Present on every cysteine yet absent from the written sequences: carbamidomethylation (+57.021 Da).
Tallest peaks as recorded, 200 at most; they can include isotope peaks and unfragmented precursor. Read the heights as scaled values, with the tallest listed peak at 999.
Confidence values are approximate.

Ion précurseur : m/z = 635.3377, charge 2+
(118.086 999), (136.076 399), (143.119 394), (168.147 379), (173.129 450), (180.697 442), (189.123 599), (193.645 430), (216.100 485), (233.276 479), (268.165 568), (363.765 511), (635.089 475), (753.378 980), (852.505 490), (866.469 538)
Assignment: GPLLEDGALSQAV
Est. probability: 90%
Mods: none | Elemental formula: C55H92N14O20 | Monoisotopic mass: 1268.6612 Da | Error: -0.3 ppm | Cleavages seen: 5 of 12 | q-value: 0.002 | Measured neutral mass: 1268.661 Da | Termini: one end was not made by the enzyme | Order not fixed by the main ion series: G1-L3, L4-A8, S10-Q11
Fragment annotation: {"118.09": "y1", "189.12": "y2", "216.10": "internal SQ", "268.17": "b3", "753.38": "b8", "866.47": "b9"}

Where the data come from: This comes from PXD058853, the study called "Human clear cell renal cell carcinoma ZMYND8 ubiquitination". Species sampled: Homo sapiens. Conditions of this sample: strain: HEK293T; material: cell lysate immunoprecipitate; genotype: overexpression of tagged ZMYND8, ubiquitin and SPOP. enzyme=trypsin. Run on LTQ Orbitrap Elite. Peaks come from MaxQuant's processed lists, in which most multiply charged fragments are given as 1+.